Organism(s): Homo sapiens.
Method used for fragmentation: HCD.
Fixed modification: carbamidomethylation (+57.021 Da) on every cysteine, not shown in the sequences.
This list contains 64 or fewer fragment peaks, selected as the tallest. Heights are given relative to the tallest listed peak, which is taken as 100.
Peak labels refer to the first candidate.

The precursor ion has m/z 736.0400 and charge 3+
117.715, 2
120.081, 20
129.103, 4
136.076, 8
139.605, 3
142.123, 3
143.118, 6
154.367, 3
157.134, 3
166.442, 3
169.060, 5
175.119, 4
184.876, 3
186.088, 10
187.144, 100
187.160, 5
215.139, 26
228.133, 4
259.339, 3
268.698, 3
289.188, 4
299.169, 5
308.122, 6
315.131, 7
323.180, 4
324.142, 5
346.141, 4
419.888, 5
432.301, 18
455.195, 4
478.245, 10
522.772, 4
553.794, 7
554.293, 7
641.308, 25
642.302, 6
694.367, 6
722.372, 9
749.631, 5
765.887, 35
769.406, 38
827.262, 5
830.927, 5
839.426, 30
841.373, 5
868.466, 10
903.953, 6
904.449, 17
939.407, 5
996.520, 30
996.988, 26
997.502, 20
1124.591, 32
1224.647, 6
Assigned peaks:
- 175.12: y(1)
- 478.25: y(4)
- 641.31: y(5)
- 769.41: y(6)
- 868.47: y(7)
- 996.52: y(8)
- 1124.59: y(9)
- 722.37: y(12) 2+
- 765.89: y(13) 2+
- 839.43: y(14) 2+
- 903.95: y(15) 2+
- 215.14: b(2)
- 553.79: y(9)-H2O 2+
- 554.29: y(9)-NH3 2+
- 830.93: y(14)-NH3 2+
- 187.14: a(2)
- 186.09: internal-GQ
- 228.13: internal-VQ
- 299.17: internal-LGQ
- 308.12: internal-SGY
- 315.13: internal-GQE
- 455.20: internal-FSGY
- 120.08: Imm-F
- 136.08: Imm-Y
Sequences that fit:
  TLGQEFSGYVQQVKYAMTR, probability 0.99
PTMs: none | Theoretical neutral mass: 2205.0888 Da | Explained intensity: 69% | Protein match: Fumarate hydratase, mitochondrial (FH, P07954) | Protein positions: 243-261 | Protein's organism: Homo sapiens | Precursor neutral mass: 2205.098 Da